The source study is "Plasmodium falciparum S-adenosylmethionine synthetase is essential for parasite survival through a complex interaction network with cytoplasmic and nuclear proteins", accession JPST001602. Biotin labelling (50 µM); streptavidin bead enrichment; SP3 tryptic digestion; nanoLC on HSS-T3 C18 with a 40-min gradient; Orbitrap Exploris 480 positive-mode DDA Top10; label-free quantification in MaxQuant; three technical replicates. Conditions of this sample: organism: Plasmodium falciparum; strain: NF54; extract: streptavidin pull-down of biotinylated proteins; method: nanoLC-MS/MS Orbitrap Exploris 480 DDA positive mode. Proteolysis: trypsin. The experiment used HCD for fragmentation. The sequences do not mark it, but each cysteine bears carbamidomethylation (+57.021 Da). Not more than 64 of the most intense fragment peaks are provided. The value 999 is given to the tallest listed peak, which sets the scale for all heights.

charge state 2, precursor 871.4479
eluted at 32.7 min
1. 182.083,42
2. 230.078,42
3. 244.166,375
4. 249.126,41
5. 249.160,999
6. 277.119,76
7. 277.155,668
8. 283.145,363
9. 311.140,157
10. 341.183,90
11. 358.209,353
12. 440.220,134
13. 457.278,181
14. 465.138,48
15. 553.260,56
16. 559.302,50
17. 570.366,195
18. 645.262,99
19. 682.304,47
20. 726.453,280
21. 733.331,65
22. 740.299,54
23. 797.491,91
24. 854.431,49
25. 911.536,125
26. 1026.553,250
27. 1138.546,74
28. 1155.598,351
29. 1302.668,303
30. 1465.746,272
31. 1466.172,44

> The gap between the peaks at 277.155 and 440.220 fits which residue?
Delta = 163.065; match: tyrosine (Y) (residue mass 163.063).

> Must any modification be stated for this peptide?
Negative.

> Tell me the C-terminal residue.
K, that is, lysine.

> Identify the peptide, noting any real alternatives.
YIYFEDNAGVIVNPK - 0.99

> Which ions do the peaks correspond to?
249.160 (a2) | 277.155 (b2) | 244.166 (y2) | 283.145 (internal YF-CO) | 358.209 (y3) | 1155.598 (y11) | 1302.668 (y12) | 726.453 (y7) | 1465.746 (y13) | 1026.553 (y10) | 570.366 (y5) | 457.278 (y4) | 311.140 (internal YF) | 440.220 (b3) | 911.536 (y9) | 797.491 (y8) | 341.183 (y3-NH3) | 277.119 (internal FE) | 230.078 (internal DN) | 249.126 (internal FE-CO)